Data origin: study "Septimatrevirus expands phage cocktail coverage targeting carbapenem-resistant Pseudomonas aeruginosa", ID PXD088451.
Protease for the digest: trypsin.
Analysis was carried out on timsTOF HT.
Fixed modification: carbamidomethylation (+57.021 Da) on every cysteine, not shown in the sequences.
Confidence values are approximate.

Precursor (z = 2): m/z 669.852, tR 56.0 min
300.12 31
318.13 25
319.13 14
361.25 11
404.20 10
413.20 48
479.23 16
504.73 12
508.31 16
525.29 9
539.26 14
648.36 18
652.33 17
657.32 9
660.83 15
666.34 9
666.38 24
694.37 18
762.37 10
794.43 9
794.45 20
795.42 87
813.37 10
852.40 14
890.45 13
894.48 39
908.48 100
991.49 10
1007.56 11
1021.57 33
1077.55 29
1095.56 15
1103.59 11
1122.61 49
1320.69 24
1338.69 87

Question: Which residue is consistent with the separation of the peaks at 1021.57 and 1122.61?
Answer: The gap comes to 101.04. The residue that fits is threonine (T), residue mass 101.05.

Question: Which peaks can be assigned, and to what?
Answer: 361.25 (y3); 508.31 (y4); 666.38 (y6); 794.45 (y7); 908.48 (y8); 1021.57 (y9); 1122.61 (y10); 318.13 (b3); 648.36 (y6-H2O); 300.12 (b3-H2O); 413.20 (b4-H2O); 813.37 (b8-H2O); 660.83 (prec-H2O^2); 1338.69 (prec)

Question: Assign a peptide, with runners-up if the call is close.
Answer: SETINQSAFTLK (99%)

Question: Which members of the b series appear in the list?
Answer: b3.

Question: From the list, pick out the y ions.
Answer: y3, y4, y6, y7, y8, y9 and y10.

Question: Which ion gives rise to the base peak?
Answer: m/z 908.48 = y8; the last 8 residues (NQSAFTLK), charge 1+.